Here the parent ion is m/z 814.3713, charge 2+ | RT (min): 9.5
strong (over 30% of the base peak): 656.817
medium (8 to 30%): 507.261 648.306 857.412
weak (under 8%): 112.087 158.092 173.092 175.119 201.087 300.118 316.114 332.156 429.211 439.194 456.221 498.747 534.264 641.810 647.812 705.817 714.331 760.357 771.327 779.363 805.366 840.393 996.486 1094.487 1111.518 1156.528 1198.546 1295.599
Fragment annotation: 112.09 (immonium R-NH3), 158.09 (y1-NH3), 173.09 (a2), 175.12 (y1), 201.09 (b2), 300.12 (internal DPS), 316.11 (b3), 332.16 (y3-NH3), 429.21 (y8 2+), 456.22 (internal PSDR), 498.75 (y9-NH3 2+), 507.26 (y9 2+), 534.26 (y5), 647.81 (y12-H2O 2+), 648.31 (y12-NH3 2+), 656.82 (y12 2+), 705.82 (y13-NH3 2+), 714.33 (y13 2+), 760.36 (y7), 771.33 (b7), 805.37 (prec-H2O 2+), 840.39 (y8-NH3), 857.41 (y8), 996.49 (y9-NH3), 1111.52 (y10-NH3), 1198.55 (y11-NH3), 1295.60 (y12-NH3)
Best candidate: AEDPSDRPPEGQSSR
Confidence: near certain, 99%
Modifications: none; Organism: Felis catus; Measured neutral mass: 1626.728 Da; Residues the ladder does not order: A1-E2, P4-D6, P9-E10, G11-S14

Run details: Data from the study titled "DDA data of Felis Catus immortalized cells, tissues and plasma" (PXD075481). This one is from Felis catus. Tissue homogenized in 8 M urea, reduced (TCEP), alkylated (iodoacetamide), trypsin digested, C18 cleaned; nanoLC DDA on Q Exactive HF, mostly 4 h gradients, three replicate runs per tissue. Recorded for this sample: material: brain tissue; health: healthy. Peptides were generated by digestion with trypsin. Which instrument and fragmentation? Q Exactive HF and HCD.